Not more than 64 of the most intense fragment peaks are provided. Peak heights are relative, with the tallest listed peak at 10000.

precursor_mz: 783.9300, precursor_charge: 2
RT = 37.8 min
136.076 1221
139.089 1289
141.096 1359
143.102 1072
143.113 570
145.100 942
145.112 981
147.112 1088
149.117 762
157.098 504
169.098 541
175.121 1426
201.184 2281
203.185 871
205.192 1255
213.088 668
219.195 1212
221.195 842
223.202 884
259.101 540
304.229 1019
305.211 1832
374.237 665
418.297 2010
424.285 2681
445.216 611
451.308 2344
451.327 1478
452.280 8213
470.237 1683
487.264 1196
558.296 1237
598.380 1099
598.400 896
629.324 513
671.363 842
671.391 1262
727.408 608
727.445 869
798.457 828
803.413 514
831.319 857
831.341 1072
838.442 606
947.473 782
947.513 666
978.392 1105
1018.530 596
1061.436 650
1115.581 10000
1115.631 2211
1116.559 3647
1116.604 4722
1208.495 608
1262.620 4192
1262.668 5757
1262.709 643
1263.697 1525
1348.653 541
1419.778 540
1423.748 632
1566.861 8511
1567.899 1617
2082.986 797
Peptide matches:
  (itraq8)-FPAFELAPSQR (99%)
Mods: an iTRAQ 8-plex tag on the N-terminus | Formula: C66[13C]7H111N18[15N]O19 | Calculated mass: 1565.8509 Da | Error: -3.5 ppm | Share of listed intensity explained: 37% | Bond coverage: 7 of 10 | Protein match: LanC like 2 (LANCL2, A0ABI7XKE2) | Location: 439-449 | Order taken from the database: F4-E5, P8-Q10
Peak labels: y1 = 175.12; intact tag = 305.21; a1 = 424.29; b1 = 452.28; y4-NH3 = 470.24; y4 = 487.26; y5 = 558.30; y6 = 671.39; y8 = 947.51; y9 = 1018.53; y10 = 1115.58; p = 1566.86

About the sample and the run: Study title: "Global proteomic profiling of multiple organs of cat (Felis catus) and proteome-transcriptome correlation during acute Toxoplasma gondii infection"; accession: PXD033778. The biological material was derived from Felis catus. Experimental condition: time: 7 days post-infection. For digestion, trypsin was used. MS used: TripleTOF 5600.